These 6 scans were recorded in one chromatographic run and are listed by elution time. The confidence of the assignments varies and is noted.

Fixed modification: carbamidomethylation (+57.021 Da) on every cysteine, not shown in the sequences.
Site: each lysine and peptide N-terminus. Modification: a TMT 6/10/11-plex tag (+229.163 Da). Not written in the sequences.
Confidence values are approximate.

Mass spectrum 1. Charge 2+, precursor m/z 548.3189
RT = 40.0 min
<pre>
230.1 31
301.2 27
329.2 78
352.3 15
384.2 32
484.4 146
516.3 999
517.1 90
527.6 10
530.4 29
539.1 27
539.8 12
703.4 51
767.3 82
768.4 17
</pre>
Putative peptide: unassigned

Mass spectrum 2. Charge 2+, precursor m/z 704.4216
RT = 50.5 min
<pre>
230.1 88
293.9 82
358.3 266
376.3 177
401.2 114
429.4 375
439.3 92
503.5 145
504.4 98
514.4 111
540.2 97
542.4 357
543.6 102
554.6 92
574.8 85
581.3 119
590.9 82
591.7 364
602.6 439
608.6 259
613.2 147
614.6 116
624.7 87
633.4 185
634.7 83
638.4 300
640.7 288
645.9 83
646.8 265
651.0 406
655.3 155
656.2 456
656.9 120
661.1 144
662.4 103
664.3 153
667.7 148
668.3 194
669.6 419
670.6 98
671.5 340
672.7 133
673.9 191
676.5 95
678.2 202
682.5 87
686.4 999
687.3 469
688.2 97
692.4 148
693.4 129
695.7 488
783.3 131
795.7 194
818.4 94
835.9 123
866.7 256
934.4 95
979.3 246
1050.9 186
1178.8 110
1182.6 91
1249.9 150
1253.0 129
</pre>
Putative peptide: QIAQFSQK (55%)
Ion assignments:
m/z 358.3: b1
m/z 376.3: y1
m/z 514.4: a3
m/z 542.4: b3
m/z 543.6: b3 13C
m/z 591.7: y3
m/z 695.7: precursor-H2O²⁺
m/z 866.7: y5
m/z 1050.9: y7

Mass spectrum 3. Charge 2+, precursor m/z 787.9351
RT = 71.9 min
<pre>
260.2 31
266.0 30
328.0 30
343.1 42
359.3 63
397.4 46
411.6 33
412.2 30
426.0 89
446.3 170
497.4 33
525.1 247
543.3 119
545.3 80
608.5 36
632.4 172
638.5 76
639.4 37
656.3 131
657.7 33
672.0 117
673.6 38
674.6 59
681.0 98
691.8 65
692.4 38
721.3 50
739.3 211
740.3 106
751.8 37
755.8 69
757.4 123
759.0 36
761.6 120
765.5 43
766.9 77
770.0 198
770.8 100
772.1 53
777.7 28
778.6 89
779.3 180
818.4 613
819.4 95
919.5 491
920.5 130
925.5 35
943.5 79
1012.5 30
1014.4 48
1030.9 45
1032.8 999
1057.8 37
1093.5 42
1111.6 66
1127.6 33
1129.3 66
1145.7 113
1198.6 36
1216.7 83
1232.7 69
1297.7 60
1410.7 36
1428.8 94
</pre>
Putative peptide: none found

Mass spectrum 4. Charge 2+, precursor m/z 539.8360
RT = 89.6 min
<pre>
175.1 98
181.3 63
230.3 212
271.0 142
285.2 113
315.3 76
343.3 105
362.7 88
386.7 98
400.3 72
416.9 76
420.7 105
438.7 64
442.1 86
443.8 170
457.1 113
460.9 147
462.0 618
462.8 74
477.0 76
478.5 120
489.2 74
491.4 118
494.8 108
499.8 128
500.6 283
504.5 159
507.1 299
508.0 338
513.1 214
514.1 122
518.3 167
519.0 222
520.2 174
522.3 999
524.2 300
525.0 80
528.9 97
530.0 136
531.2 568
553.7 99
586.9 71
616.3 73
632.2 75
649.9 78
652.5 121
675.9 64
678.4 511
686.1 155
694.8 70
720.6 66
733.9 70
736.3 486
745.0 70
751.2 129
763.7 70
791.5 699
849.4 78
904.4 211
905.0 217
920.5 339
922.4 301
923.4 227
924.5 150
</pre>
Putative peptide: not identified

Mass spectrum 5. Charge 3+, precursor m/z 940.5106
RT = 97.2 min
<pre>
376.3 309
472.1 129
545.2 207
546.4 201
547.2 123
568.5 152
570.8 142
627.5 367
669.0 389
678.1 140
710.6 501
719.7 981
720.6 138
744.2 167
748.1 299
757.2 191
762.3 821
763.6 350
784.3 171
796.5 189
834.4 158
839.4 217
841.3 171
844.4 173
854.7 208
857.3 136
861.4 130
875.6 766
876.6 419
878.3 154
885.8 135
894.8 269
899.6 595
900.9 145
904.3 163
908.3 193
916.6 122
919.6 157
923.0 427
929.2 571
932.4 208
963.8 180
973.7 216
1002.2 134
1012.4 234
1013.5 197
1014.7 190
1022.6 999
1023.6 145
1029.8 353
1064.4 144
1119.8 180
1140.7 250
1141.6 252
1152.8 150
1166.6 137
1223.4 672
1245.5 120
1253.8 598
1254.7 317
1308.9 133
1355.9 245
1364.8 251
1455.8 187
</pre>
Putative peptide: no confident match

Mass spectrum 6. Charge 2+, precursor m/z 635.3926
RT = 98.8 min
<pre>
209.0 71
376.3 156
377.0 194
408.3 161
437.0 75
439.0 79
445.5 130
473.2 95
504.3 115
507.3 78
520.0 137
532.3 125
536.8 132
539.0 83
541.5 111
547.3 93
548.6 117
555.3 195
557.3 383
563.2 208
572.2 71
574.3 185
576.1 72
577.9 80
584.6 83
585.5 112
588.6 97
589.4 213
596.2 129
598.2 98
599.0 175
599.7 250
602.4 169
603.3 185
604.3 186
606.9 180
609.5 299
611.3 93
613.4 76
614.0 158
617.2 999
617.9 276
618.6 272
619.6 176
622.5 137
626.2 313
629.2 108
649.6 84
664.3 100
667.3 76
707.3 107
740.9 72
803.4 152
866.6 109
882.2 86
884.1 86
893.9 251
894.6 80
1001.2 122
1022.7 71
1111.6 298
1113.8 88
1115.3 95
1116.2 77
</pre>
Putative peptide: unknown

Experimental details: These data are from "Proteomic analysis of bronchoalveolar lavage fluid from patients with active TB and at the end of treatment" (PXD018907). Origin (species): Homo sapiens. Sample details: material: bronchoalveolar lavage fluid supernatant; mixed groups: active TB pretreatment and end of treatment in one TMT set; extract: albumin and IgG depleted, C18 StageTip fractionated peptides; fraction: fraction 10. Digestion enzyme: trypsin. MS/MS on Orbitrap Fusion Lumos, fragmentation by CID. Expect fragment mass errors of up to 0.5 m/z.